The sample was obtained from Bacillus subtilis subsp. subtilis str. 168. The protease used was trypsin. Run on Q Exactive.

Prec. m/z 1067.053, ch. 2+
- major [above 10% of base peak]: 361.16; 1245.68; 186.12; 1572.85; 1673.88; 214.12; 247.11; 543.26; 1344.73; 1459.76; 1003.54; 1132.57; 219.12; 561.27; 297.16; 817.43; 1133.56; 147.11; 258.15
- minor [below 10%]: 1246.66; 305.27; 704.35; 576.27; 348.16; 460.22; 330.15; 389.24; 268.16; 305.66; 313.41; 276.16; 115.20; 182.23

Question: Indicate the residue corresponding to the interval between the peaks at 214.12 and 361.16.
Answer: For a gap of 147.04, the match is methionine (M) with oxidation, with residue mass 147.04.

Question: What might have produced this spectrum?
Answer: {"NVM[Oxidation]VTLDVLESVIDEAIEK": 0.99}

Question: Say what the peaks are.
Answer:
361.16: b3
1245.68: y11
186.12: a2
1572.85: y14
1673.88: y15
214.12: b2
247.11: int(VM[Oxidation])
543.26: b5-H2O
1344.73: y12
1459.76: y13
1003.54: y9
1132.57: y10
219.12: int(VM[Oxidation]-CO)
561.27: b5
297.16: b3-CH4SO
817.43: y7
147.11: y1
258.15: y2-H2O
704.35: y6
348.16: int(M[Oxidation]VT)
460.22: b4
330.15: int(M[Oxidation]VT-H2O)
389.24: y3
276.16: y2

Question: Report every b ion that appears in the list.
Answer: b2, b3, b4 and b5.

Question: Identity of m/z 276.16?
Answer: The ion at m/z 276.16 is y2, corresponding to the last 2 residues (EK), charge 1+.

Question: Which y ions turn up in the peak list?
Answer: y1, y2, y3, y6, y7, y9, y10, y11, y12, y13, y14 and y15.